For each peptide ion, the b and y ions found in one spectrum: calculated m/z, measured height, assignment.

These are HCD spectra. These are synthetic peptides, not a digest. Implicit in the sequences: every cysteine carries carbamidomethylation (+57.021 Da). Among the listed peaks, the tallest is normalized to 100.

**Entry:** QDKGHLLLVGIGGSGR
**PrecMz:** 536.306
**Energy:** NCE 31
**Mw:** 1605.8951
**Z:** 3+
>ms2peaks
175.12: 3.0% y(1)
244.09: 2.0% b(2)
273.65: 3.0% y(6) 2+
283.64: 1.0% b(5) 2+
340.18: 8.0% b(6) 2+
351.70: 1.0% y(8) 2+
376.19: 10.0% y(4)
396.72: 22.0% b(7) 2+
433.22: 58.0% y(5)
453.26: 14.0% b(8) 2+
502.80: 4.0% b(9) 2+
531.31: 4.0% b(10) 2+
546.30: 16.0% y(6)
566.27: 5.0% b(5)
603.32: 100.0% y(7)
679.35: 6.0% b(6)
682.41: 1.0% y(14) 2+
702.39: 46.0% y(8)
792.44: 6.0% b(7)
815.47: 23.0% y(9)
905.52: 7.0% b(8)
928.56: 5.0% y(10)
1061.61: 2.0% b(10)

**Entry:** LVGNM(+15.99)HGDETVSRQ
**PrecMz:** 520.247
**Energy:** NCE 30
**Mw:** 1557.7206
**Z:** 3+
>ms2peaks
147.08: 3.0% y(1)
213.16: 13.0% b(2)
390.21: 7.0% y(3)
489.28: 4.0% y(4)
514.74: 8.0% y(9) 2+
588.26: 5.0% y(10) 2+
590.33: 4.0% y(5)
645.28: 4.0% y(11) 2+
673.79: 100.0% y(12) 2+
719.37: 3.0% y(6)
723.33: 24.0% y(13) 2+
834.40: 2.0% y(7)
891.42: 9.0% y(8)
1028.48: 4.0% y(9)

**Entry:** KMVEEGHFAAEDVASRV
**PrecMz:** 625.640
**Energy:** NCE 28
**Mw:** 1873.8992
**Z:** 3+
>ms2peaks
118.09: 25.0% y(1)
260.14: 6.2% b(2)
361.22: 11.3% y(3)
406.19: 70.0% b(7) 2+
432.26: 36.3% y(4)
479.73: 68.7% b(8) 2+
515.24: 73.7% b(9) 2+
531.32: 41.3% y(5)
532.77: 8.8% y(10) 2+
550.76: 30.0% b(10) 2+
601.30: 20.0% y(11) 2+
615.28: 36.3% b(11) 2+
629.81: 11.3% y(12) 2+
646.35: 51.3% y(6)
672.80: 33.8% b(12) 2+
694.33: 18.8% y(13) 2+
722.33: 6.2% b(13) 2+
758.85: 25.0% y(14) 2+
775.39: 55.0% y(7)
808.39: 93.8% y(15) 2+
811.38: 40.0% b(7)
846.43: 78.8% y(8)
873.91: 100.0% y(16) 2+
917.47: 57.5% y(9)
958.45: 8.8% b(8)
1064.54: 23.7% y(10)

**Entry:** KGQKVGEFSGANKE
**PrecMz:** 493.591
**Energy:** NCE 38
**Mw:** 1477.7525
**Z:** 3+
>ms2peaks
148.06: 61.1% y(1)
186.12: 16.7% b(2)
276.16: 100.0% y(2)
303.15: 5.6% y(6) 2+
314.18: 72.2% b(3)
364.21: 5.6% b(7) 2+
390.20: 55.5% y(3)
437.74: 5.6% b(8) 2+
441.20: 27.8% y(8) 2+
442.28: 50.0% b(4)
461.24: 22.2% y(4)
481.26: 5.6% b(9) 2+
509.77: 11.1% b(10) 2+
518.26: 72.2% y(5)
541.35: 16.7% b(5)
545.29: 11.1% b(11) 2+
583.30: 5.6% y(11) 2+
598.37: 11.1% b(6)
602.31: 5.6% b(12) 2+
605.29: 88.9% y(6)
727.41: 22.2% b(7)
752.36: 27.8% y(7)
874.48: 11.1% b(8)
938.42: 22.2% y(9)
1037.49: 11.1% y(10)
1089.57: 5.6% b(11)

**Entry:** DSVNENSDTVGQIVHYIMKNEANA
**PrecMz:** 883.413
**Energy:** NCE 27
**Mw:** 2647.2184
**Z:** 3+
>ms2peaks
203.07: 27.0% b(2)
204.10: 7.0% y(2)
302.13: 11.0% b(3)
416.18: 15.0% b(4)
445.72: 5.0% y(8) 2+
518.22: 7.0% y(5)
545.22: 28.0% b(5)
595.78: 15.0% y(10) 2+
645.32: 6.0% y(11) 2+
646.32: 15.0% y(6)
701.86: 9.0% y(12) 2+
777.36: 35.0% y(7)
794.40: 71.0% y(14) 2+
843.94: 24.0% y(15) 2+
890.44: 11.0% y(8)
894.46: 45.0% y(16) 2+
951.97: 37.0% y(17) 2+
995.49: 70.0% y(18) 2+
1052.51: 100.0% y(19) 2+
1053.50: 27.0% y(9)
1117.03: 51.0% y(20) 2+
1174.05: 73.0% y(21) 2+
1190.56: 13.0% y(10)

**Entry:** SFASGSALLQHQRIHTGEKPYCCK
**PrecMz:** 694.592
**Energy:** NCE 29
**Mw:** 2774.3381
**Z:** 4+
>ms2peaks
147.11: 6.8% y(1)
235.11: 61.4% b(2)
306.14: 15.9% b(3)
307.14: 11.4% y(2)
364.15: 4.5% y(5) 2+
393.18: 4.5% b(4)
467.17: 4.5% y(3)
605.29: 2.3% y(14) 3+
640.28: 2.3% y(10) 2+
685.67: 4.5% y(16) 3+
723.37: 9.1% y(17) 3+
727.29: 11.4% y(5)
747.05: 9.1% y(18) 3+
774.87: 4.5% y(12) 2+
776.06: 13.6% y(19) 3+
795.06: 34.1% y(20) 3+
817.43: 2.3% b(15) 2+
824.07: 61.4% y(21) 3+
838.90: 4.5% y(13) 2+
847.75: 100.0% y(22) 3+
855.39: 6.8% y(6)
907.43: 11.4% y(14) 2+
971.46: 6.8% y(15) 2+
1028.00: 11.4% y(16) 2+
1041.45: 4.5% y(8)
1084.55: 4.5% y(17) 2+
1120.06: 4.5% y(18) 2+
1142.50: 4.5% y(9)
1163.58: 2.3% y(19) 2+
1192.09: 2.3% y(20) 2+

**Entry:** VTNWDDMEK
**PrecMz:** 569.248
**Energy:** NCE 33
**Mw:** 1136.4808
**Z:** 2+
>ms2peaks
147.11: 31.0% y(1)
201.12: 38.0% b(2)
276.16: 15.0% y(2)
315.17: 5.0% b(3)
407.20: 30.0% y(3)
412.17: 2.0% y(6) 2+
522.22: 45.0% y(4)
637.25: 71.0% y(5)
823.33: 77.0% y(6)
937.37: 100.0% y(7)
1038.42: 67.0% y(8)

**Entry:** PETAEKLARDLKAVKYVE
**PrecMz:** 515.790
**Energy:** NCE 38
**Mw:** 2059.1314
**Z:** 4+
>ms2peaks
148.06: 100.0% y(1)
227.10: 82.6% b(2)
247.13: 28.3% y(2)
328.15: 29.3% b(3)
371.20: 3.3% b(10) 3+
385.21: 2.2% b(7) 2+
399.19: 12.0% b(4)
410.19: 4.3% y(3)
418.75: 8.7% y(7) 2+
451.59: 4.3% b(12) 3+
475.29: 10.9% y(8) 2+
508.29: 5.4% b(14) 3+
528.23: 10.9% b(5)
538.29: 26.1% y(4)
550.99: 6.5% b(15) 3+
554.66: 2.2% y(14) 3+
556.29: 35.9% b(10) 2+
578.34: 4.3% y(15) 3+
605.34: 8.7% b(16) 3+
612.02: 4.3% y(16) 3+
612.83: 4.3% b(11) 2+
637.36: 15.2% y(5)
638.37: 6.5% b(17) 3+
646.37: 6.5% y(11) 2+
655.03: 2.2% y(17) 3+
656.33: 3.3% b(6)
676.88: 7.6% b(12) 2+
702.91: 7.6% y(12) 2+
708.39: 21.7% y(6)
712.40: 7.6% b(13) 2+
761.93: 5.4% b(14) 2+
831.48: 3.3% y(14) 2+
836.49: 6.5% y(7)

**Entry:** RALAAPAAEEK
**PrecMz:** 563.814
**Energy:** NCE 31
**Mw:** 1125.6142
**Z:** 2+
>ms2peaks
147.11: 90.9% y(1)
276.16: 81.8% y(2)
326.20: 18.2% b(7) 2+
361.72: 9.1% b(8) 2+
405.20: 9.1% y(3)
476.24: 18.2% y(4)
483.30: 36.4% b(5)
644.33: 18.2% y(6)
651.39: 45.5% b(7)
722.43: 45.5% b(8)
851.47: 100.0% b(9)
980.52: 54.5% b(10)